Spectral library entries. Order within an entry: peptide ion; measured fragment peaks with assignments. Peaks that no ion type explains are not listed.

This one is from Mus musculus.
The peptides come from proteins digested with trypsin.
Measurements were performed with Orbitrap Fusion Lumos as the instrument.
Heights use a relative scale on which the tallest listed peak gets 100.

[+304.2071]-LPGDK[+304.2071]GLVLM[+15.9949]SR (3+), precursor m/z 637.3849
158.092 3 y1-NH3+
175.118 17 y1+
245.124 6 y2-NH3+
262.150 8 y2+
305.214 23 tag ion
345.188 3 y3-CH4SO+
390.303 30 a1+
418.298 100 b1+
458.271 4 y4-CH4SO+
522.270 4 y4+
557.340 4 y5-CH4SO+
621.337 3 y5+
687.398 19 b4+
727.445 4 y7-CH4SO+
791.444 4 y7+
872.516 3 int(PGDK[+304.2071]GL)
1119.697 4 b5+
1159.746 28 y8-CH4SO+
1176.722 15 b6+
1223.744 14 y8+
1261.809 4 a7+
1289.806 22 b7+
1360.878 15 a8+
1388.874 21 b8+
1428.848 93 y11-CH4SO+
1473.963 6 a9+
1475.820 2 y11-NH3+
1492.847 50 y11+
1501.961 9 b9+
1584.996 2 b10-CH4SO+
1718.008 6 b11-H2O+
Confidence: very strong, 99%